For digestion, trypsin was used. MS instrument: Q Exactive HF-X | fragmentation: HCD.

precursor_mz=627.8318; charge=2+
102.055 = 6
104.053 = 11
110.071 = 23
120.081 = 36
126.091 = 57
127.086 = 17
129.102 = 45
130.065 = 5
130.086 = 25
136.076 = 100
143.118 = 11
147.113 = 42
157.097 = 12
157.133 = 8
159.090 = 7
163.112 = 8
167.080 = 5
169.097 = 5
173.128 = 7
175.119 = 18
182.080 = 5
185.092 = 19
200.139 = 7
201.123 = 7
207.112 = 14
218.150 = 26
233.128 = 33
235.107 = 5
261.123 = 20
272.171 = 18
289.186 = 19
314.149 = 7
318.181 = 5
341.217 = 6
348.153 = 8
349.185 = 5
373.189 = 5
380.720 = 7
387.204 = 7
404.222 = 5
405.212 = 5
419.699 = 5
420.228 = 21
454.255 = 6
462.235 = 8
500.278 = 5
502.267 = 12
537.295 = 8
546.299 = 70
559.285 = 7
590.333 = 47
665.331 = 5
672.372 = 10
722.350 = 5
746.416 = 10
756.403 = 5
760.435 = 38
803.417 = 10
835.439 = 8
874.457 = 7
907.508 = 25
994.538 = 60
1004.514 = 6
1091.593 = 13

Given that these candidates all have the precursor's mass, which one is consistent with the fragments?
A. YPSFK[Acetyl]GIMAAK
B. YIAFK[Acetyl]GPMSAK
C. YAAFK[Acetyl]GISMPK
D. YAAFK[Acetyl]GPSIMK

YPSFK[Acetyl]GIMAAK, choice A. Looking at matched b and y ions, we get 17 for A, 4 for B, 5 for C and 4 for D.

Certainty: 0.99
Fragment matches: imm Y 136.08; y10^2 546.30; y9 994.54; imm K(ac)-17 126.09; y6 590.33; y1-18 129.10; y1 147.11; y7 760.44; imm F 120.08; a2 233.13; y2 218.15; y8 907.51; y1-17 130.09; y4 420.23; b2 261.12; int. PS 185.09; y3 289.19; int. SF-28 207.11; y10 1091.59; int. PS-28 157.10; int. PSFK[Acetyl] 502.27; imm K(ac) 143.12; imm M 104.05; int. PSFK[Acetyl]GI 672.37; b7 835.44; int. SFK[Acetyl]G 462.24; b3 348.15; y10-18^2 537.30; int. IMAA 387.20; y2-18 200.14; y2-17 201.12; int. PSFK[Acetyl]G 559.29; y7^2 380.72; y8^2 454.26; int. K[Acetyl]GI 341.22; int. GIMA 373.19; int. SF 235.11; int. SFK[Acetyl] 405.21; int. FK[Acetyl] 318.18; b6 722.35; b5 665.33; int. PS-18 167.08